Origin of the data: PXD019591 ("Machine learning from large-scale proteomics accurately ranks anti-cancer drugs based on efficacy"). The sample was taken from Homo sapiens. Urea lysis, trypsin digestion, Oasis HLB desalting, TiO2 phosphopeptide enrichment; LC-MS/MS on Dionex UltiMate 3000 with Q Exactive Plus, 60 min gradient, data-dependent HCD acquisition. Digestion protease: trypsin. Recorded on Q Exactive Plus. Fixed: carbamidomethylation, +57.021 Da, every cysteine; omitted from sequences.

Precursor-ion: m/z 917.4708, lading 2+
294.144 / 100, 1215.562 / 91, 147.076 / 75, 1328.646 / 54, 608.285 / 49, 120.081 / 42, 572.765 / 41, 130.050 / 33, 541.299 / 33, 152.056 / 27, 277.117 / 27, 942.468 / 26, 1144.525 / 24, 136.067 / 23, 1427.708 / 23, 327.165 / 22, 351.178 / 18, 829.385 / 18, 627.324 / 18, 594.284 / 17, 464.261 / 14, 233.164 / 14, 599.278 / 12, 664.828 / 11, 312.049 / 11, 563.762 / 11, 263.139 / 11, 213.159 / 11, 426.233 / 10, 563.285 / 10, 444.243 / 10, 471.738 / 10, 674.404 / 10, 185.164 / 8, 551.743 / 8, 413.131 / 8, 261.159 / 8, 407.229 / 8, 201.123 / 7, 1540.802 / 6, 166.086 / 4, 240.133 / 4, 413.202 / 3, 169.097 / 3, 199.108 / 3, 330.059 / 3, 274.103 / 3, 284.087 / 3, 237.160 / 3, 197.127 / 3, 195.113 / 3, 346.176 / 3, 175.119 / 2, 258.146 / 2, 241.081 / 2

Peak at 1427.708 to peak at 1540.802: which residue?
The observed gap, 113.094, agrees with the residue mass of leucine or isoleucine (L/I), 113.084.

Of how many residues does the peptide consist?
16 residues.

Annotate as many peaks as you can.
y2 294.144, b11 1215.562, y1 147.076, b12 1328.646, b11²⁺ 608.285, immonium F 120.081, b10²⁺ 572.765, y1-NH3 130.050, y2-NH3 277.117, b8 942.468, b10 1144.525, b13 1427.708, b3 351.178, b7 829.385, b5 627.324, b4 464.261, internal-IF-CO 233.164, b11-H2O²⁺ 599.278, b12²⁺ 664.828, b10-H2O²⁺ 563.762, internal-LV 213.159, b8²⁺ 471.738, internal-LV-CO 185.164, internal-IF 261.159, y3 407.229, internal-LS 201.123, b14 1540.802, internal-SDA 274.103

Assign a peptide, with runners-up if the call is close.
VNHLYSDLSDALVIFQ (confidence 0.99)

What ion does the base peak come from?
The ion observed at m/z 294.144 is y2. It represents the last 2 residues (FQ), charge 1+.

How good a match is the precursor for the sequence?
Compared with the calculated m/z (917.4727), the error amounts to -2.1 ppm.

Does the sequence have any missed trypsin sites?
There are none.